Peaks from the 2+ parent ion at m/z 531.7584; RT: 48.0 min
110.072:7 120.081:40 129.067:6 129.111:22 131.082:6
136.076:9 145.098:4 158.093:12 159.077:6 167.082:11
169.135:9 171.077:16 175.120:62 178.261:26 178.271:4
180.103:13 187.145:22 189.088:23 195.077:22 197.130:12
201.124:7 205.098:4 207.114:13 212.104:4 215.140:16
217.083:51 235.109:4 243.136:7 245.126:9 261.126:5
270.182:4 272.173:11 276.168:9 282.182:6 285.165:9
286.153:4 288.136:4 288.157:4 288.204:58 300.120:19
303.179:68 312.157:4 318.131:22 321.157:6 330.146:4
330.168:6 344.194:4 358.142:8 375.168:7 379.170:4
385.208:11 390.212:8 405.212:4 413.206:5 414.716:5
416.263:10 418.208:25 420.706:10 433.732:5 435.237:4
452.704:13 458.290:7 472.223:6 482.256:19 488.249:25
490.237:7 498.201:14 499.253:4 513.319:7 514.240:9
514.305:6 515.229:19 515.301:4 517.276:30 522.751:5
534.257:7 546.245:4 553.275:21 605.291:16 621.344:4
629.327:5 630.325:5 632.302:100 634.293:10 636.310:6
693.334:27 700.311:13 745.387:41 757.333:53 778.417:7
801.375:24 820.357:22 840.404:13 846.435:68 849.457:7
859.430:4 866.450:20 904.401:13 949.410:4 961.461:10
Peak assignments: 175.120 = y1+ +R, 303.179 = y2+ +Q, 418.208 = y3+ +D, 517.276 = y4+ +V, 632.302 = y5+ +D, 745.387 = y6+ +L, 846.435 = y7+ +T, 961.461 = y8+ +D, 217.083 = b2+ +TD, 318.131 = b3+ +T, 546.245 = b5+ +LD, 158.093 = y1-NH3+, 286.153 = y2-NH3+, 414.716 = y7-H2O++, 300.120 = b3-H2O+, 413.206 = b4-H2O+, 189.088 = a2+, 522.751 = precursor-H2O++, 312.157 = internal-DTL-H2O, 330.168 = internal-DTL
What it could be:
1) TDTLDVDQR: almost certain, 99%
Modifications: none
Molecular formula: C42H71N13O19
Monoisotopic mass: 1061.4989 Da
Error: +3.1 ppm
Backbone bonds with an ion: 8 of 8
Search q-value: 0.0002
Source protein: Adenylate/guanylate cyclase protein (cyaH, Q2K8M7)
Location: 284-292
Neutral mass: 1061.502 Da
Residues whose order the peaks leave open: none

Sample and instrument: Sample species: Rhizobium etli CFN 42. Cleavage enzyme: trypsin. The fragmentation method was HCD, and the measurements were made on LTQ.